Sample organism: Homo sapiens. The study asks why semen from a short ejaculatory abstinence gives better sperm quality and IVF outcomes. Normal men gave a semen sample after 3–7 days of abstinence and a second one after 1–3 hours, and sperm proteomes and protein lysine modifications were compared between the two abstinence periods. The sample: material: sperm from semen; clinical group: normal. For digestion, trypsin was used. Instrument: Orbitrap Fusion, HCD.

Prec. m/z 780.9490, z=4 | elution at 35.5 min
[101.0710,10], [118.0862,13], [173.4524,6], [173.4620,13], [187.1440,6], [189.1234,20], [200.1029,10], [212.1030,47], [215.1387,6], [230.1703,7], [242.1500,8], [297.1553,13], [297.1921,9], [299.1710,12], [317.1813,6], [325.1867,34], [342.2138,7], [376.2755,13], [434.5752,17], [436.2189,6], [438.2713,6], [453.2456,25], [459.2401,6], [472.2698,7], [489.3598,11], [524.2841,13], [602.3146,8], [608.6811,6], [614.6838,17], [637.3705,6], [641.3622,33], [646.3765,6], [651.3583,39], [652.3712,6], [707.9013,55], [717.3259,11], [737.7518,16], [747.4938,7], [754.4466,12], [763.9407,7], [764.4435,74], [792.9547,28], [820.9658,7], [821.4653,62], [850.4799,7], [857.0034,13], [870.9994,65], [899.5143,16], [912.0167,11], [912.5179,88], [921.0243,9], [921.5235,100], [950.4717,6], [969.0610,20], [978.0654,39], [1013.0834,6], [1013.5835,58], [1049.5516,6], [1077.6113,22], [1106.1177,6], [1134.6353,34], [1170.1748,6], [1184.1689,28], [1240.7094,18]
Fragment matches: 921.5235 is b13²⁺, 912.5179 is b13-H2O²⁺, 764.4435 is b9²⁺, 870.9994 is b12²⁺, 821.4653 is b11²⁺, 1013.5835 is b15²⁺, 707.9013 is b8²⁺, 212.1030 is int(PN), 978.0654 is b14²⁺, 651.3583 is b7²⁺, 325.1867 is int(LPN), 1134.6353 is b18²⁺, 641.3622 is y6, 1184.1689 is b19²⁺, 792.9547 is b10²⁺, 453.2456 is int(PNIQ), 1077.6113 is b16²⁺, 969.0610 is b14-H2O²⁺, 189.1234 is y2, 1240.7094 is b20²⁺, 524.2841 is int(PNIQA), 118.0862 is y1, 299.1710 is y3-H2O, 754.4466 is y7, 717.3259 is b4, 200.1029 is int(AQ), 101.0710 is Imm-Q, 242.1500 is int(IQ), 230.1703 is tag ion, 317.1813 is y3, 1106.1177 is b17²⁺, 459.2401 is b2, 187.1440 is int(TI-CO), 215.1387 is int(TI), 438.2713 is int(LPNI)
Possible sequences:
  [+229.1629]-NDEELNK[+229.1629]LLGGVTIAQGGVLPNIQAV [confident]
Modified residues: a TMT 6/10/11-plex tag on the N-terminus and a TMT 6/10/11-plex tag on K7 | Molecular formula: C132[13C]8H236N34[15N]2O43 | Mass error: +2.3 ppm | Explained intensity: 79% | Cleavages seen: 19 of 25 | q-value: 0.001 | Precursor neutral mass: 3119.767 Da | Peptide ends: one end was not made by the enzyme | Order taken from the database: N1-D2, L5-K7, P21-I23